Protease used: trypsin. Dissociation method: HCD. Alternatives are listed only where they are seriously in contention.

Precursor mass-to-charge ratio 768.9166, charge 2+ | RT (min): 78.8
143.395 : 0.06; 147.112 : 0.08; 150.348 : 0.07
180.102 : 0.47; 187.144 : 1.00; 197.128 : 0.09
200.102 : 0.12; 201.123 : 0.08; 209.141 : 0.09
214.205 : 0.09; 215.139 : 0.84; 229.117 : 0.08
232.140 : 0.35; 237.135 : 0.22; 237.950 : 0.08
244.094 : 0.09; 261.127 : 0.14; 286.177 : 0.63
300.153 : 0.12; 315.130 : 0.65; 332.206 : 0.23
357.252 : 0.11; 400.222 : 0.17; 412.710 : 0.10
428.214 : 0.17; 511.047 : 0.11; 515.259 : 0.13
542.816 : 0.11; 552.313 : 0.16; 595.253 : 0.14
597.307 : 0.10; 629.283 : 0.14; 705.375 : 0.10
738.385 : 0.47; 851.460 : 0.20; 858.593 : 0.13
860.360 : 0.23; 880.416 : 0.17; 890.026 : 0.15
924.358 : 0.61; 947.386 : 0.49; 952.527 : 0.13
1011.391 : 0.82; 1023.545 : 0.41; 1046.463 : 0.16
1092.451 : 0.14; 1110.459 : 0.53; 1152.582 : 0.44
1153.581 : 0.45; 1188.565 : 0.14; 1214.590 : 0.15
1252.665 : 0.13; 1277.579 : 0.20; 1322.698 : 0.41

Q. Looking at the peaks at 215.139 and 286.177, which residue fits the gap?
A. Gap 71.038: alanine (A), residue mass 71.037.

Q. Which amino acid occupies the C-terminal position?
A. It is lysine (K).

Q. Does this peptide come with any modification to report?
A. The answer is no.

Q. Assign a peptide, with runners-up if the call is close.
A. {"TIAVEATLADYNKK": "99%"}

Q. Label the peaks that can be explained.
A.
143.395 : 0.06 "?"; 147.112 : 0.08 "y1"; 150.348 : 0.07 "?"
180.102 : 0.47 "?"; 187.144 : 1.00 "a2"; 197.128 : 0.09 "b2-H2O"
200.102 : 0.12 "?"; 201.123 : 0.08 "?"; 209.141 : 0.09 "?"
214.205 : 0.09 "?"; 215.139 : 0.84 "b2"; 229.117 : 0.08 "?"
232.140 : 0.35 "?"; 237.135 : 0.22 "?"; 237.950 : 0.08 "?"
244.094 : 0.09 "?"; 261.127 : 0.14 "?"; 286.177 : 0.63 "b3"
300.153 : 0.12 "int AVE"; 315.130 : 0.65 "?"; 332.206 : 0.23 "?"
357.252 : 0.11 "?"; 400.222 : 0.17 "?"; 412.710 : 0.10 "?"
428.214 : 0.17 "?"; 511.047 : 0.11 "?"; 515.259 : 0.13 "?"
542.816 : 0.11 "?"; 552.313 : 0.16 "y4"; 595.253 : 0.14 "?"
597.307 : 0.10 "?"; 629.283 : 0.14 "?"; 705.375 : 0.10 "?"
738.385 : 0.47 "y6"; 851.460 : 0.20 "y7"; 858.593 : 0.13 "?"
860.360 : 0.23 "?"; 880.416 : 0.17 "?"; 890.026 : 0.15 "?"
924.358 : 0.61 "?"; 947.386 : 0.49 "?"; 952.527 : 0.13 "y8"
1011.391 : 0.82 "?"; 1023.545 : 0.41 "y9"; 1046.463 : 0.16 "?"
1092.451 : 0.14 "?"; 1110.459 : 0.53 "?"; 1152.582 : 0.44 "y10"
1153.581 : 0.45 "y10 M+1"; 1188.565 : 0.14 "?"; 1214.590 : 0.15 "?"
1252.665 : 0.13 "?"; 1277.579 : 0.20 "?"; 1322.698 : 0.41 "y12"
Likely interfering peptide: AGADIVSPSDM[+15.9949]MDGR, charge 2, m/z 769.34; its peaks: b3 200.10, y2 232.14, b4 315.13, b5 428.21, y8 924.36, y9 1011.39, y10 1110.46